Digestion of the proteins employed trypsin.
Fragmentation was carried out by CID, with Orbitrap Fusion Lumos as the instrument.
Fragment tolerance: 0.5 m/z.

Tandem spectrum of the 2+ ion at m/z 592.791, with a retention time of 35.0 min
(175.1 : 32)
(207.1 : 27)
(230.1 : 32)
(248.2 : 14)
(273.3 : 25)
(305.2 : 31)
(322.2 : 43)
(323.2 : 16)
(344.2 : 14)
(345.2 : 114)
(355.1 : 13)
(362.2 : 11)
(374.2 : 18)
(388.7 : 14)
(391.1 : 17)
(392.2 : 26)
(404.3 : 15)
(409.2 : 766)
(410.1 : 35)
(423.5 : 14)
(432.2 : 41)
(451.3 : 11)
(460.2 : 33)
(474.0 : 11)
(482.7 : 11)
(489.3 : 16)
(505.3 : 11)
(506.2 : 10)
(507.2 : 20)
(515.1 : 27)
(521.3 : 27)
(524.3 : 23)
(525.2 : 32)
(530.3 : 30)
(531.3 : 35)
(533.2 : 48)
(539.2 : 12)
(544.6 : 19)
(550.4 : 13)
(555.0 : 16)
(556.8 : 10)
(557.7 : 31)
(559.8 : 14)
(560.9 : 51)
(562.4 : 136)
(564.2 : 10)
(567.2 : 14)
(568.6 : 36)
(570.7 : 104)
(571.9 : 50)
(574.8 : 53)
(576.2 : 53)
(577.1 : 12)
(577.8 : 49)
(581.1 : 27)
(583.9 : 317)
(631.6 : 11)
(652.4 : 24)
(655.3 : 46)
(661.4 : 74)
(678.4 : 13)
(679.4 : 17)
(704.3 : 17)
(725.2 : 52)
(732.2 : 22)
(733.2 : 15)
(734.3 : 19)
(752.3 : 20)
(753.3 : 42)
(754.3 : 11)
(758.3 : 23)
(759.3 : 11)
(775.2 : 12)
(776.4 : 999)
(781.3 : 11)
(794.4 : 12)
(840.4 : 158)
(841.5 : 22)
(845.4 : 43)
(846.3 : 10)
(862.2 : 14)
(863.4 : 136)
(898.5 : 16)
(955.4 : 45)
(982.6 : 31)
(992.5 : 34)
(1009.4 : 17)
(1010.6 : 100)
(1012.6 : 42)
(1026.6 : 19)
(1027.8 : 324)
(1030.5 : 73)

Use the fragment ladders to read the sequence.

A precursor at m/z 592.791 with charge 2+ means a neutral mass of 1183.567 Da.

y ladder, starting at 19.018 for water plus a proton, read from the C-terminus:
y1 175.1: +156.1 = R
y2 322.2: +147.1 = F
y3 409.2: +87.0 = S
y4 524.3: +115.1 = D
y5 652.4: +128.1 = Q
y6 753.3: +100.9 = T
y7 840.4: +87.1 = S
Gap between the last y ion and the whole peptide (MH+): 344.2 = D with the terminal +229.16

Series: b; read from: N-terminus; start: a proton (1.007):
b1 345.2: +344.2 = D with the terminal +229.16
b2 432.2: +87.0 = S
b3 533.2: +101.0 = T
b4 661.4: +128.2 = Q
b5 776.4: +115.0 = D
b6 863.4: +87.0 = S
b7 1010.6: +147.2 = F
Interval from the last b ion to the full peptide (MH+ less H2O): 156.0 = R

The matching sequence is (tmt)-DSTQDSFR, which has a calculated mass of 1183.567 Da.

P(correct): 0.99
Fragment ions: y1+ at 175.1, y2-NH3+ at 305.2, y2+ at 322.2, b1+ at 345.2, y3-NH3+ at 392.2, y3+ at 409.2, y3+ isotope at 410.1, b2+ at 432.2, y4-NH3+ at 507.2, y4+ at 524.3, b3+ at 533.2, p-H2O++ at 583.9, y5+ at 652.4, b4+ at 661.4, y6+ at 753.3, y6+ isotope at 754.3, b5-H2O+ at 758.3, b5+ at 776.4, y7+ at 840.4, y7+ isotope at 841.5, b6-H2O+ at 845.4, b6+ at 863.4, b7-H2O+ at 992.5, b7+ at 1010.6